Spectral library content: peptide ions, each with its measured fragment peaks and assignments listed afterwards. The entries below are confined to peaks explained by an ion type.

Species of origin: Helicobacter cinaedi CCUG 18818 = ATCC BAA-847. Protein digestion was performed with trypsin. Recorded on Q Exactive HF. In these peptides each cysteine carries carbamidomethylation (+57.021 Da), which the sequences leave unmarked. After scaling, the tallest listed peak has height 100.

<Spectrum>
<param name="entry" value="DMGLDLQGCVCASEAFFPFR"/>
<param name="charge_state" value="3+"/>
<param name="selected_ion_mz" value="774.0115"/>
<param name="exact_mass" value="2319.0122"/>
<masses>120.081 133.042 175.119 219.080 229.119 247.074 304.096 402.215 419.239 566.305 645.291 713.376 784.415 913.448 1000.485 1071.514 1231.560</masses>
<heights>51 34 53 50 40 37 43 32 82 72 41 96 100 34 65 38 42</heights>
<annotation>"imm F" "imm C(cam)" "y1" "a2" "internal LD" "b2" "b3" "y3-NH3" "y3" "y4" "b6" "y5" "y6" "y7" "y8" "y9" "y10"</annotation>
</Spectrum>
Confidence: 99%

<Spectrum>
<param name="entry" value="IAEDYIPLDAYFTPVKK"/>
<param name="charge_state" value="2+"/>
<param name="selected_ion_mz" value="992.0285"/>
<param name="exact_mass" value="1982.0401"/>
<masses>129.102 136.076 157.133 185.128 197.128 201.087 245.077 249.160 251.102 275.207 277.154 279.097 314.171 316.114 325.223 326.171 390.129 392.181 397.208 408.140 411.184 426.271 429.198 463.219 471.329 479.177 521.223 560.271 564.266 572.376 574.249 592.261 639.858 677.354 705.345 707.339 719.450 882.508 953.546 1068.572 1181.655 1260.699 1278.709 1391.794</masses>
<heights>8 10 9 18 3 6 7 8 6 7 8 14 8 23 9 10 4 18 8 13 3 3 17 11 34 24 7 7 28 12 4 27 6 4 4 5 7 5 13 6 4 7 100 8</heights>
<annotation>"y1-H2O" "imm Y" "a2" "b2" "internal PV" "internal AE" "internal ED" "internal YI-CO" "internal DY-CO" "y2" "internal YI" "internal DY" "b3" "internal AED" "internal PVK" "internal PLD" "internal EDY-H2O" "internal DYI" "internal PLDA" "internal EDY" "b4-H2O" "internal TPVK" "b4" "internal LDAY" "y4" "internal AEDY" "internal EDYI" "internal PLDAY" "a5" "y5" "b5-H2O" "b5" "y11++" "a6" "b6" "internal PLDAYF" "y6" "y7" "y8" "y9" "y10" "y11-H2O" "y11" "y12"</annotation>
</Spectrum>
Confidence: 99%